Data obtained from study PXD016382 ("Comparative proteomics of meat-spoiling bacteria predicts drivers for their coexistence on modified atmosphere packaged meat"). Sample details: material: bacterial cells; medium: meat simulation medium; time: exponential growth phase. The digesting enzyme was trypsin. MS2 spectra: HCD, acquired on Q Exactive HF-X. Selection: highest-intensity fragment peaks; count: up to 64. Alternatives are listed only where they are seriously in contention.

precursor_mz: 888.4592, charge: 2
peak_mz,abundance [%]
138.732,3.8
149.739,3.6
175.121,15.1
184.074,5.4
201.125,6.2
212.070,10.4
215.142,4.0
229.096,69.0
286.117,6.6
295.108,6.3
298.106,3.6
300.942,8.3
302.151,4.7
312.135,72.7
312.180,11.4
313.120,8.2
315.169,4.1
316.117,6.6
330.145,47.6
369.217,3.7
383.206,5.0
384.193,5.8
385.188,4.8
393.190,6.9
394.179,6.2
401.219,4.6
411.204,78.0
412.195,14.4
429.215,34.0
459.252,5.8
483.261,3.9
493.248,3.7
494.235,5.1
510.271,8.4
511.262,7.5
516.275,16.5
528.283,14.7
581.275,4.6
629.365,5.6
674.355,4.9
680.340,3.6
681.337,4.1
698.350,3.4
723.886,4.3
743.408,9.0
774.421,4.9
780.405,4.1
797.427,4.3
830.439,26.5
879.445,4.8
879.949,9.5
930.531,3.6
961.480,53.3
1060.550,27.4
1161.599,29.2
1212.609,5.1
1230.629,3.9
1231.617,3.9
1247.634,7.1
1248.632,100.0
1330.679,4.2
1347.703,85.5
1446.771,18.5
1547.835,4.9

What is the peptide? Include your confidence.
1) NNTVVSTVMSNLGFHR (secure, 99%)

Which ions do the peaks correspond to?
175.121	y1+
312.180	y2+
459.252	y3+
516.275	y4+
629.365	y5+
743.408	y6+
830.439	y7+
961.480	y8+
1060.550	y9+
1161.599	y10+
1248.632	y11+
1347.703	y12+
674.355	y12++
1446.771	y13+
723.886	y13++
774.421	y14++
229.096	b2+
330.145	b3+
429.215	b4+
528.283	b5+
1230.629	y11-H2O+
1330.679	y12-NH3+
212.070	b2-NH3+
312.135	b3-H2O+
313.120	b3-NH3+
411.204	b4-H2O+
510.271	b5-H2O+
511.262	b5-NH3+
698.350	b7-H2O+
797.427	b8-H2O+
302.151	a3+
401.219	a4+
879.445	prec-H2O++
879.949	prec-NH3++
201.125	int. TV
315.169	int. NTV

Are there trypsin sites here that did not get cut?
None.